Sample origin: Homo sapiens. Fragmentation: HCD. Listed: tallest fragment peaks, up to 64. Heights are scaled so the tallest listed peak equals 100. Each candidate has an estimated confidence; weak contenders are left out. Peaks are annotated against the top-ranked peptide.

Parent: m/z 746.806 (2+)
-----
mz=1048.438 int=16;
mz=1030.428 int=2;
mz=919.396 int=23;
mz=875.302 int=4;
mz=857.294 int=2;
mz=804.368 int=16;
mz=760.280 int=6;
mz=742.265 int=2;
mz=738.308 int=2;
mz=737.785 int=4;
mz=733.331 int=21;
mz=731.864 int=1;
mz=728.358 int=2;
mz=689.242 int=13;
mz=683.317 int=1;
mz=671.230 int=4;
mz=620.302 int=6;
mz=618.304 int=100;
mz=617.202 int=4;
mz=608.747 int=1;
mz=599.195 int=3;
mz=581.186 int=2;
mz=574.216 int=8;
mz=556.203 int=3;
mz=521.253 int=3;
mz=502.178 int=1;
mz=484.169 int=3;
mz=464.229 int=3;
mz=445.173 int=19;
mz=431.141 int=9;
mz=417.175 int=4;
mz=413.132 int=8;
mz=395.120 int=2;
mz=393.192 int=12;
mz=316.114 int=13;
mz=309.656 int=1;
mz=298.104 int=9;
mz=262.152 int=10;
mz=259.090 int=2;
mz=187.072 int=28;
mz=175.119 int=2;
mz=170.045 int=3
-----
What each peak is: 175.119 [y1], 187.072 [internal-GE], 262.152 [y2], 298.104 [internal-GEE-H2O], 316.114 [internal-GEE], 393.192 [y3], 417.175 [a4], 431.141 [internal-GEED], 445.173 [b4], 464.229 [y4], 521.253 [y5], 556.203 [b5-H2O], 574.216 [b5], 608.747 [y12-H2O^2], 618.304 [y6], 671.230 [b6-H2O], 689.242 [b6], 733.331 [y7], 742.265 [b7-H2O], 760.280 [b7], 804.368 [y8], 857.294 [b8-H2O], 875.302 [b8], 919.396 [y9], 1030.428 [y10-H2O], 1048.438 [y10]
ID: (-17.03)-QFGEEDADPGAMSR, probability 99%
Modifications: cyclisation to pyroglutamate on the N-terminus; Share of listed intensity explained: 88%; Measured neutral mass: 1491.597 Da